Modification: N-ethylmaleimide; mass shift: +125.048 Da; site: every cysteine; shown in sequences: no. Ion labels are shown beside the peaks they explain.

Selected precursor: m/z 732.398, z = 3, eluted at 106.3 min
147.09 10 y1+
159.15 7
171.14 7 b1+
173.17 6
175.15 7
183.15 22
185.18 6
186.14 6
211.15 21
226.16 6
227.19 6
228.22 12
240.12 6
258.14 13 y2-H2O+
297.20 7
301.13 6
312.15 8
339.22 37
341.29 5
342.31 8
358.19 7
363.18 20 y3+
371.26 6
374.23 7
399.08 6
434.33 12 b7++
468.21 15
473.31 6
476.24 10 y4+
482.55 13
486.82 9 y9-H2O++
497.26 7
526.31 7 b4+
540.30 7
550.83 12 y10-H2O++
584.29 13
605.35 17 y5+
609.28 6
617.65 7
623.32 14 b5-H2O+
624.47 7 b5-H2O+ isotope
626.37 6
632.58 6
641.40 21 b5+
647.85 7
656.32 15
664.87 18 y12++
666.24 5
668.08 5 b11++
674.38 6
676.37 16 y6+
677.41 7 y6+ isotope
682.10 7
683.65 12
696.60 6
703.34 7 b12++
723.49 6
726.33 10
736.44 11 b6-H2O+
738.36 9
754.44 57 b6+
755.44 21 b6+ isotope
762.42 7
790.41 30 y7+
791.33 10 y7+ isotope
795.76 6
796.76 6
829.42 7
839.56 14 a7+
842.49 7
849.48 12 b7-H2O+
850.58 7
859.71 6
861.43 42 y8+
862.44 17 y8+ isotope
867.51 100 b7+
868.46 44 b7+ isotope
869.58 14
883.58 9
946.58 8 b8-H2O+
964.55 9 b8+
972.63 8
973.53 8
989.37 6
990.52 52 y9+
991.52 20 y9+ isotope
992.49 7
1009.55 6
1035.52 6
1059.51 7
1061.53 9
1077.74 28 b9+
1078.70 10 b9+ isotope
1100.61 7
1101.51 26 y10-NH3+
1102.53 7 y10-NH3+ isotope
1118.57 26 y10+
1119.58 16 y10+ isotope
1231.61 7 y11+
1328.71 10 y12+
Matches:
- [Acetyl]-KLELDILPLQEANAELSEK (confidence 0.70)
- anything else (confidence 0.30)
Neutral mass: 2194.172 Da

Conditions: The study's record names Homo sapiens and Mus musculus. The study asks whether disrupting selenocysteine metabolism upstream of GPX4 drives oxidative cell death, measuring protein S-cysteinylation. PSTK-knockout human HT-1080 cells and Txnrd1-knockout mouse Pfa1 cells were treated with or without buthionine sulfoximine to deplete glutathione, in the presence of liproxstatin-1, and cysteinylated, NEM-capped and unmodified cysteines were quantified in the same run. The sample: extract: in-gel tryptic digest. The protease here was trypsin. MS2 spectra: HCD, acquired on Orbitrap Fusion Lumos. Fragments were measured at unit resolution, so match them within 0.5 m/z.